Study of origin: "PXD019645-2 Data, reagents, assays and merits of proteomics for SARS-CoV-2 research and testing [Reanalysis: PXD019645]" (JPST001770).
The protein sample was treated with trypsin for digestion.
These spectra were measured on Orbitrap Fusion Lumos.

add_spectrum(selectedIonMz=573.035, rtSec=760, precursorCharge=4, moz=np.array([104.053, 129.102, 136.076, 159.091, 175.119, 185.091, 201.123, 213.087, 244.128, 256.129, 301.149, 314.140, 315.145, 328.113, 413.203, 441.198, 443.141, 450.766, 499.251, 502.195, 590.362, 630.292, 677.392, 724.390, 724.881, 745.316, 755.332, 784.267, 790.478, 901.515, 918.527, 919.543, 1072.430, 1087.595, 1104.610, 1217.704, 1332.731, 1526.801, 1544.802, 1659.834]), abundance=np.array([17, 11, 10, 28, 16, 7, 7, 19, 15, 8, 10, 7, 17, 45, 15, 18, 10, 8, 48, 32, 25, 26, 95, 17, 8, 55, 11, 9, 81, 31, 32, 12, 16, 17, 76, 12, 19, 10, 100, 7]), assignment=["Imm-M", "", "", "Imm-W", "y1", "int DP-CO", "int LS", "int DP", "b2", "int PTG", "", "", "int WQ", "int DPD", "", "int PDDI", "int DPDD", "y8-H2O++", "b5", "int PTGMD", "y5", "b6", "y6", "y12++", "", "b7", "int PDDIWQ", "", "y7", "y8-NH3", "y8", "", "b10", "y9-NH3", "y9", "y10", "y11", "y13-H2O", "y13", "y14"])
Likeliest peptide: KDPTGMDPDDIWQLSSSLKR
Estimated confidence: very strong
Alternatives: none
Matched intensity: 92%
Bond coverage: 13 of 19
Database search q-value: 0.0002